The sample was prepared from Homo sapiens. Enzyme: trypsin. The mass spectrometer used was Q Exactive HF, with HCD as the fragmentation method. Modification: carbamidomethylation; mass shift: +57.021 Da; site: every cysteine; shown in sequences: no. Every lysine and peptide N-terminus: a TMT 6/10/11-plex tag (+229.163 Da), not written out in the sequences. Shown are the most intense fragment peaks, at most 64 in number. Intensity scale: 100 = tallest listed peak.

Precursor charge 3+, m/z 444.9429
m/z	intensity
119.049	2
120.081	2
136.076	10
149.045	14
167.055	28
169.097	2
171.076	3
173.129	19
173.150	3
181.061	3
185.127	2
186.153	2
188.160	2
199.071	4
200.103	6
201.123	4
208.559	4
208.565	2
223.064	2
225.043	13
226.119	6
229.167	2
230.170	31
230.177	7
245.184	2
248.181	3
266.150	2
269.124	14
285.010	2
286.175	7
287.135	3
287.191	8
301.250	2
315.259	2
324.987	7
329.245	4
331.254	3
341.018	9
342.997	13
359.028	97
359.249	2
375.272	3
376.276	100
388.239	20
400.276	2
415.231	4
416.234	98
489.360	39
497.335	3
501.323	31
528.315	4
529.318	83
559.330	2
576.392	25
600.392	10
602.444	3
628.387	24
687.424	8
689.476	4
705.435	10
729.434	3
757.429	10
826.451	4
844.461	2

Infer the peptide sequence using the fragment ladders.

Precursor (3+) at m/z 444.9429: neutral mass 1331.807 Da.

y ladder (C-terminus first), start = water + proton (19.018):
y1 376.276: +357.258 = K(+229.16)
y2 489.360: +113.084 = L/I
y3 576.392: +87.032 = S
y4 705.435: +129.043 = E
Last y ion to MH+: 627.38 = an unresolved gap

The b series goes from the N-terminus, and its starting value is a proton (1.007):
b1 287.191: +286.184 = G with the terminal +229.16
b2 416.234: +129.043 = E
b3 529.318: +113.084 = L/I
b4 628.387: +99.069 = V
b5 757.429: +129.042 = E
b6 844.461: +87.032 = S
Difference between MH+ less water and the last b ion: 470.34 = maybe K(+229.16) + L/I; order not shown

matched_peptide = GELVESLK; calculated_mass = 1331.807 Da. The steps do not tell L from I, so the letters chosen there are not shown by the ladders.

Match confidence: high, 99%
Peak identities:
- 173.129: internal SL-CO
- 201.123: internal SL
- 230.170: cleaved tag
- 245.184: y2++
- 287.191: b1
- 359.249: y1-NH3
- 376.276: y1
- 388.239: a2
- 416.234: b2
- 489.360: y2
- 501.323: a3
- 529.318: b3
- 576.392: y3
- 600.392: a4
- 628.387: b4
- 687.424: y4-H2O
- 705.435: y4
- 729.434: a5
- 757.429: b5
- 826.451: b6-H2O
- 844.461: b6